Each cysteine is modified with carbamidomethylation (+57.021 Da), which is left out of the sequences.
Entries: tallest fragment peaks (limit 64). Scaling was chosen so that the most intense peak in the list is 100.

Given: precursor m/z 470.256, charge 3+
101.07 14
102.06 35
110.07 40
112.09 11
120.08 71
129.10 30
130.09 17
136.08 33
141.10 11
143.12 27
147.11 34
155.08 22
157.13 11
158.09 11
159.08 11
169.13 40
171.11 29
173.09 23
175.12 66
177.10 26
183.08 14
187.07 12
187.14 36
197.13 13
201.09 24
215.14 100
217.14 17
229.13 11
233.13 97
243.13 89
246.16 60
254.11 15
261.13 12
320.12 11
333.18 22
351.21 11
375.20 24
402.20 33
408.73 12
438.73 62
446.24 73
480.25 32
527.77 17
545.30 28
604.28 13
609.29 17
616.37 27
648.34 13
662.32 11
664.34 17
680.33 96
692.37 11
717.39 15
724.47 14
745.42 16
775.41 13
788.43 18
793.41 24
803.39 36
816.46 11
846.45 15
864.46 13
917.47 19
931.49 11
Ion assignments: 102.06 = imm(E) | 110.07 = imm(H) | 112.09 = imm(R-NH3) | 143.12 = a2+ | 158.09 = y1-NH3+ | 171.11 = b2+ | 175.12 = y1+ | 229.13 = y2-NH3+ | 246.16 = y2+ | 375.20 = y3+ | 446.24 = y4+ | 527.77 = y10++ | 545.30 = y5+ | 648.34 = y13++ | 692.37 = b7+ | 717.39 = y7+ | 775.41 = b8-H2O+ | 788.43 = y8+ | 846.45 = b9-H2O+ | 864.46 = b9+ | 917.47 = y9+
Hits:
1. LGALHEATAVAEAR [very high]
Chemical formula: C60H101N19O20; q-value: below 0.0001

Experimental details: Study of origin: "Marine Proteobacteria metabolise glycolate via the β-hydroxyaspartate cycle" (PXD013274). Origin (species): Paracoccus denitrificans PD1222. Digestion was done with trypsin. Instrument | Q Exactive.